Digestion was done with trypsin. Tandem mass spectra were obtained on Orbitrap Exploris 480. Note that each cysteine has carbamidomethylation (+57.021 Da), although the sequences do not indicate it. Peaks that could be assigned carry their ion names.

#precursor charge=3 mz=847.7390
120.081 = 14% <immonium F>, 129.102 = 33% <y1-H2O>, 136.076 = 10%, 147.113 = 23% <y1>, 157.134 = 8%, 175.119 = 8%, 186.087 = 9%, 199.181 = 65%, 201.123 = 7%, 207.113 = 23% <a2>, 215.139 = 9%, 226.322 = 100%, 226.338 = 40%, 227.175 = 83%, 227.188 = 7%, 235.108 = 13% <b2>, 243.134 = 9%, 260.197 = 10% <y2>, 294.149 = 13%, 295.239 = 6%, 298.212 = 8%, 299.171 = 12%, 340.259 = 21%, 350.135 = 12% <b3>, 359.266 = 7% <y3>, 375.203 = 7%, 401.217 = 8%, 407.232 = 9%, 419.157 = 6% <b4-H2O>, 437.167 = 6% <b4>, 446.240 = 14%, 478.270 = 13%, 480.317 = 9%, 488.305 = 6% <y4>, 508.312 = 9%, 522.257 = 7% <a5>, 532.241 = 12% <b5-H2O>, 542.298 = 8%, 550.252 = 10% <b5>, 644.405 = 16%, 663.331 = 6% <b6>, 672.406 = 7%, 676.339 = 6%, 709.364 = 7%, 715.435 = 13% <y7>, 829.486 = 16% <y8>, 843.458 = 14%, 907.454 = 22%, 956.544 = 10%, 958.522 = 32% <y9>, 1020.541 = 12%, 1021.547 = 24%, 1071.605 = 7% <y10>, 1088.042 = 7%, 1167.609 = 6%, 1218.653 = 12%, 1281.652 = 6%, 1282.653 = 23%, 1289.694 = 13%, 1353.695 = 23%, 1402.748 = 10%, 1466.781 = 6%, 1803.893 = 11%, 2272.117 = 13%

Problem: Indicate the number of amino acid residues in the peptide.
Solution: 23 residues in total.

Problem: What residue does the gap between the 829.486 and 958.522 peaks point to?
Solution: They sit 129.036 apart, and that matches glutamate (E) (residue mass 129.043).

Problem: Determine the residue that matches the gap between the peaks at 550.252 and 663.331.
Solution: Difference 113.079, in line with leucine or isoleucine (L/I) (residue mass 113.084).

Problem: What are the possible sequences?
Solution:
  SFDSLISSNCTEELENAGVEVLK [very high, 99%]
Probable second peptide in the scan: ILLANFLAQTEALM[Oxidation]K [z=2] - 227.175 b2, 294.149 y2, 340.259 b3, 407.232 y3, 478.270 y4, 672.406 b6, 907.454 y8, 1020.541 y9, 1167.609 y10, 1281.652 y11